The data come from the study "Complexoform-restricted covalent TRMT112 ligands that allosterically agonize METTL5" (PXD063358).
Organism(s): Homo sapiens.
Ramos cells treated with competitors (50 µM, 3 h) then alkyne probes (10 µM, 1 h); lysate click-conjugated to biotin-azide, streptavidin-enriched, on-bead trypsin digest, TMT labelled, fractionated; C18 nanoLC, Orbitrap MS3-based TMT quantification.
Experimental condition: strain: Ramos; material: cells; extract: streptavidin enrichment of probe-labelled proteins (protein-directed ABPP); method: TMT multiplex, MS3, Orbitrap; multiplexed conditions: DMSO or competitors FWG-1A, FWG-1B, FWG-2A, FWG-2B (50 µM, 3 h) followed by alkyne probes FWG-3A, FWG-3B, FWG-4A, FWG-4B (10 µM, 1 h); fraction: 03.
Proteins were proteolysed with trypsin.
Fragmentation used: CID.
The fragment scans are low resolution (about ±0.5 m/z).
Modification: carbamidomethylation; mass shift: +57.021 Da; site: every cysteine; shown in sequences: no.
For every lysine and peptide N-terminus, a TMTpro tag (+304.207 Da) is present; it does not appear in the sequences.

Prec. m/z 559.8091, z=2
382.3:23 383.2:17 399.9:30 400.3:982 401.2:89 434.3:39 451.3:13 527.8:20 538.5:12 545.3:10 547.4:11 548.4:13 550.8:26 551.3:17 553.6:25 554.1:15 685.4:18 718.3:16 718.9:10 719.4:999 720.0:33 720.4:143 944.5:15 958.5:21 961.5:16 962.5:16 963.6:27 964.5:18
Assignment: ELGDPAGR, fairly high
Modifications: only the fixed ones; Precursor mass error: -1.4 ppm; Bonds covered: 3 of 7; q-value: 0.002; From protein: Lck-interacting transmembrane adapter 1 (LIME1, Q9H400); Residues: 259-266; Species: Homo sapiens
What each peak is: {"y4": 400.3, "b1 +E": 434.3, "b4 +LGD": 719.4, "b7 +PAG": 944.5, "y4-H2O": 382.3, "precursor-H2O²⁺": 550.8, "y4+i": 401.2}